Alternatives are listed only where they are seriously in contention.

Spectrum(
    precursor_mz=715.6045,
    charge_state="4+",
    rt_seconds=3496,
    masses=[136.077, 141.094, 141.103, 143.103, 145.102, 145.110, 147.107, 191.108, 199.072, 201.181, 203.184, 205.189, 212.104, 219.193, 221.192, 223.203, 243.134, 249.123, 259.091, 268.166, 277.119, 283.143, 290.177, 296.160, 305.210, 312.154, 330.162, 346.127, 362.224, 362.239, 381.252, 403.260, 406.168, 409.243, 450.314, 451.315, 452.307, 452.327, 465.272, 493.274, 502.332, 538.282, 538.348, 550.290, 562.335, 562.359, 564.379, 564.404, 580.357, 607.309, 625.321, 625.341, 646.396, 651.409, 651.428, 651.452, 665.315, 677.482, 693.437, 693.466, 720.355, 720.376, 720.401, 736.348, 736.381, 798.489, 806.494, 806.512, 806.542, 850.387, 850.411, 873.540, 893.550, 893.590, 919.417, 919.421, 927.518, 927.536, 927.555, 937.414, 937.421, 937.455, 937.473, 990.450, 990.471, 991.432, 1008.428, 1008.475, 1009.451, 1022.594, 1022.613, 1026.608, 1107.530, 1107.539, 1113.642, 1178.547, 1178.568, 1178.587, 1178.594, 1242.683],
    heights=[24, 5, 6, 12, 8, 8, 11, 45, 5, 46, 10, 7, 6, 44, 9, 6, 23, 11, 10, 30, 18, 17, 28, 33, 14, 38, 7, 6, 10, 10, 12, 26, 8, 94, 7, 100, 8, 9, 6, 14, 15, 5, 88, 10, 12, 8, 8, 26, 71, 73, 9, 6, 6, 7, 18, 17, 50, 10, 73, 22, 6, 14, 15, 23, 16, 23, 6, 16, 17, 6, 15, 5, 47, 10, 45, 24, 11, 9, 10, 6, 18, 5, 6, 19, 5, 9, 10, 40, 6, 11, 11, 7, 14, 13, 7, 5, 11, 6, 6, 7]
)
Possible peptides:
  [iTRAQ8plex]-GMGDANSAVAYFEESVEFLSK[iTRAQ8plex] (secure, 99%)
PTMs: an iTRAQ 8-plex tag on the N-terminus and an iTRAQ 8-plex tag on K21
Mass error: -12.9 ppm
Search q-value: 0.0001
Explained peaks:
ion	m/z
imm(Y)	136.08
cleaved tag	305.21
b1	362.24
y1	451.32
a2	465.27
b2	493.27
y2	538.35
b3	550.29
y3	651.43
b4	665.32
b5	736.35
y4	798.49
b6	850.41
b7-H2O	919.42
y5	927.56
b7	937.42
b8-H2O	990.47
b8-NH3	991.43
b8	1008.48
y6	1026.61
b9	1107.54
y7	1113.64
b10	1178.57
y8	1242.68

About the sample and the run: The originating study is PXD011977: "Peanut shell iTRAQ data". This one is from Arachis hypogaea. The sample: run type: fraction series; material: shell; extract: high-pH reversed-phase peptide fraction; itraq channels: mixed treatment conditions. Digest: trypsin. Measurements were performed with TripleTOF 5600 as the instrument.